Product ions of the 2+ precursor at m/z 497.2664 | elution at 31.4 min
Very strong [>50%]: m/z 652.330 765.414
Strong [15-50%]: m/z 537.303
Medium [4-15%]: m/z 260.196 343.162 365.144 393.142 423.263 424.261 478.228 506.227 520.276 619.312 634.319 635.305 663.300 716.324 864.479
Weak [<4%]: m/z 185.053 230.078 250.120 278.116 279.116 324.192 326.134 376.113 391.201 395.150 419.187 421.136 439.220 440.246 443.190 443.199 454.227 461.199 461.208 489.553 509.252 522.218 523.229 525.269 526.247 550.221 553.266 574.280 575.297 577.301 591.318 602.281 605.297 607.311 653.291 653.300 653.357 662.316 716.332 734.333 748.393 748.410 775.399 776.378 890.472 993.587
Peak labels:
* 230.078 = internal DN
* 250.120 = internal NY-CO
* 260.196 = y2
* 278.116 = internal NY
* 324.192 = b3-H2O
* 343.162 = internal IDN
* 391.201 = internal NYL
* 393.142 = internal DNY
* 423.263 = y3
* 439.220 = b4-H2O
* 506.227 = internal IDNY
* 520.276 = y4-NH3
* 537.303 = y4
* 553.266 = b5-H2O
* 634.319 = y5-H2O
* 635.305 = y5-NH3
* 652.330 = y5
* 716.324 = b6-H2O
* 734.333 = b6
* 748.393 = y6-NH3
* 765.414 = y6
* 864.479 = y7
Best match: EVIDNYLK, 50%; EVIDNYIK, 50%
These differ only by I and L, which have the same mass.

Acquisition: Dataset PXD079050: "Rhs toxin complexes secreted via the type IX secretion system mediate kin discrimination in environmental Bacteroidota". Species sampled: Chryseobacterium nematophagum. Sample conditions: material: culture supernatant (secreted proteins); time: overnight culture; extract: TCA precipitation. Digestion was done with trypsin. MS instrument: timsTOF HT.